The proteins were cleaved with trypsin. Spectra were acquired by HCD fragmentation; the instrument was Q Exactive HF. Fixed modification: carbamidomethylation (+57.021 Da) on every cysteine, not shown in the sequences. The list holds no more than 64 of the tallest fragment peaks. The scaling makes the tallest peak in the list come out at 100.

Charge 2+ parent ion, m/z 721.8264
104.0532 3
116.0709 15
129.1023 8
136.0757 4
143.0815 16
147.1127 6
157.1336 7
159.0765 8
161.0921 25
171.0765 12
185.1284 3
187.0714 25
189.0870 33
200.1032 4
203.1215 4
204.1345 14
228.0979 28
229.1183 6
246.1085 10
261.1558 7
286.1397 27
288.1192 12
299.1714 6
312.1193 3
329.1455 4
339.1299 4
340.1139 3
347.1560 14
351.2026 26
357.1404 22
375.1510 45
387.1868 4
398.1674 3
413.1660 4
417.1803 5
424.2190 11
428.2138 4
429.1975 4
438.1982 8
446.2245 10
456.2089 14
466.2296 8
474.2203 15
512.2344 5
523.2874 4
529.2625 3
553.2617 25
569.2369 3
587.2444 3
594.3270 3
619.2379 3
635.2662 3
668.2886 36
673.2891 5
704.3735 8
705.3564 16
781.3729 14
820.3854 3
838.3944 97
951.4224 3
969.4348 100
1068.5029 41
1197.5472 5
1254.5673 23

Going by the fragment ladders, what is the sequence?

Precursor (2+) at m/z 721.8264: neutral mass 1441.638 Da.

y series (read from the C-terminus; start 19.018, water plus a proton):
y1 147.1127: +128.0949 = K
y2 204.1345: +57.0218 = G
y3 351.2026: +147.0681 = F
y4 466.2296: +115.0270 = D
y5 553.2617: +87.0321 = S
y6 668.2886: +115.0269 = D
y7 781.3729: +113.0843 = L/I
y8 838.3944: +57.0215 = G
y9 969.4348: +131.0404 = M
y10 1068.5029: +99.0681 = V
y11 1197.5472: +129.0443 = E
y12 1254.5673: +57.0201 = G
Interval from the last y ion to the full peptide (MH+): 188.08 = possibly G + M, or S + T (order not shown)

b ions, from the N-terminus, starting at a proton (1.007):
b2 189.0870: +188.0797 = possibly G + M, or S + T (order not shown)
b3 246.1085: +57.0215 = G
b4 375.1510: +129.0425 = E
b5 474.2203: +99.0693 = V

The steps fix (188.0797 Da)GEVMGLDSDFGK, where a mass stands for residues that they leave open. Leu and Ile weigh the same, so both are written L.

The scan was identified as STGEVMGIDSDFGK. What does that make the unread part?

Gap 188.0797 -> ST (188.080)
Its calculated mass is 1441.640 Da, and the precursor gives 1441.638.

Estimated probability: 99%
Peak assignments: y(9) = 969.4348, y(8) = 838.3944, b(4) = 375.1510, y(10) = 1068.5029, y(6) = 668.2886, b(2) = 189.0870, b(3)-H2O = 228.0979, int(GEV) = 286.1397, y(3) = 351.2026, int(GE) = 187.0714, a(2) = 161.0921, y(5) = 553.2617, y(12) = 1254.5673, b(4)-H2O = 357.1404, b(5) = 474.2203, a(4) = 347.1560, y(7) = 781.3729, y(2) = 204.1345, b(5)-H2O = 456.2089, b(2)-H2O = 171.0765, int(TGE) = 288.1192, a(5) = 446.2245, b(3) = 246.1085, y(1)-H2O = 129.1023, y(4) = 466.2296, int(TG) = 159.0765, int(EV) = 229.1183, y(1) = 147.1127, y(11) = 1197.5472, int(GEVM) = 417.1803, int(TGEV) = 387.1868, y(9)-H2O = 951.4224, y(8)-H2O = 820.3854, imm. M = 104.0532, b(6)-H2O = 587.2444